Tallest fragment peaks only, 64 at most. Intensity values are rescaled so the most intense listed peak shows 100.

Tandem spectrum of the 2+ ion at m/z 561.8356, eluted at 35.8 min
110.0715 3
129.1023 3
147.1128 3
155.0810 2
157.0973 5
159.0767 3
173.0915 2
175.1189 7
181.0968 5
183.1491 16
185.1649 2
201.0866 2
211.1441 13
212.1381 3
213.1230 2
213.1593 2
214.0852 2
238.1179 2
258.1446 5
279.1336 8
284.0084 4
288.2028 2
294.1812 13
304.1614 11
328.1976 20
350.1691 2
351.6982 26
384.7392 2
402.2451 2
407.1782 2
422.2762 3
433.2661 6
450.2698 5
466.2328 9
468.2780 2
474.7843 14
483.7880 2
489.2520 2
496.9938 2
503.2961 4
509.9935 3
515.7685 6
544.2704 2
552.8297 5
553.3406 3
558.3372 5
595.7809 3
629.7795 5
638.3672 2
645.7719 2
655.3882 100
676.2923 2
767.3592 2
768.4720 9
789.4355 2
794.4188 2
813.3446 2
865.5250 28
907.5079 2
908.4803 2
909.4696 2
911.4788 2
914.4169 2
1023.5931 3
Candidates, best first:
  VGTPLPGVQVR | confident, 99%
Theoretical neutral mass: 1121.6557 Da
Mass error: +0.8 ppm
Protein: Malonate--CoA ligase ACSF3, mitochondrial (ACSF3, Q4G176)
Order not fixed by the main ion series: G7-V8, Q9-V10
Explained peaks:
- 175.12: y1
- 402.25: y3
- 558.34: y5
- 655.39: y6
- 328.20: y6 2+
- 768.47: y7
- 384.74: y7 2+
- 865.53: y8
- 433.27: y8 2+
- 483.79: y9 2+
- 1023.59: y10
- 157.10: b2
- 258.14: b3
- 468.28: b5
- 638.37: y6-NH3
- 474.78: y9-H2O 2+
- 503.30: y10-H2O 2+
- 450.27: b5-H2O
- 129.10: a2
- 552.83: precursor-H2O 2+
- 155.08: PG internal
- 159.08: GT internal
- 183.15: PL-CO internal
- 211.14: PL internal

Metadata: organism=Homo sapiens. Fragmentation technique: HCD.